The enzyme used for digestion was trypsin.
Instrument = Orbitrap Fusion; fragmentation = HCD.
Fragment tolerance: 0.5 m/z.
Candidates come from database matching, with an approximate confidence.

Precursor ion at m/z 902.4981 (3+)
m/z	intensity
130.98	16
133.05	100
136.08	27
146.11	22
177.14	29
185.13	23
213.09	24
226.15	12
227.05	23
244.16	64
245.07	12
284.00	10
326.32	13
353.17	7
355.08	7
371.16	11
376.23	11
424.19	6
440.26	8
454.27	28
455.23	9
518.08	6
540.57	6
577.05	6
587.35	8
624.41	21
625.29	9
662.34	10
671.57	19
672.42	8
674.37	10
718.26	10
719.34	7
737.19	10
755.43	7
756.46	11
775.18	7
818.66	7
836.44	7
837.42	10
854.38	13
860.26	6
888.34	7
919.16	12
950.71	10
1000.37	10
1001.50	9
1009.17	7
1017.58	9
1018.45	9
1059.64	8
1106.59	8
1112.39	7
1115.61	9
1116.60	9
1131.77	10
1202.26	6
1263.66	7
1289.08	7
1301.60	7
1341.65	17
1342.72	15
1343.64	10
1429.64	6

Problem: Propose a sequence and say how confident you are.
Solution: LVIVDNTVYLFSPEGSAYLGIPIPK
Certainty: 99%

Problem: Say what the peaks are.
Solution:
136.08  imm Y
185.13  a(2)
213.09  b(2)
226.15  y(2)-H2O
227.05  y(2)-NH3
244.16  y(2)
326.32  b(3)
454.27  y(4)
455.23  y(4) 13C
624.41  y(6)
625.29  y(6) 13C
662.34  y(13)-H2O++
671.57  y(13)++
755.43  b(7)
837.42  b(8)-NH3
854.38  b(8)
1017.58  b(9) or y(19)-H2O++
1115.61  y(11)
1341.65  y(13)
1342.72  y(13) 13C

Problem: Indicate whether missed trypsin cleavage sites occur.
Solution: Zero missed sites.

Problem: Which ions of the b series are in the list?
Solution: b2, b3, b7 and b8.

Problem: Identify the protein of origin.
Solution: Methylcrotonoyl-CoA carboxylase subunit alpha, mitochondrial (mccc1.S, Q6GMB7), residues 605 to 629.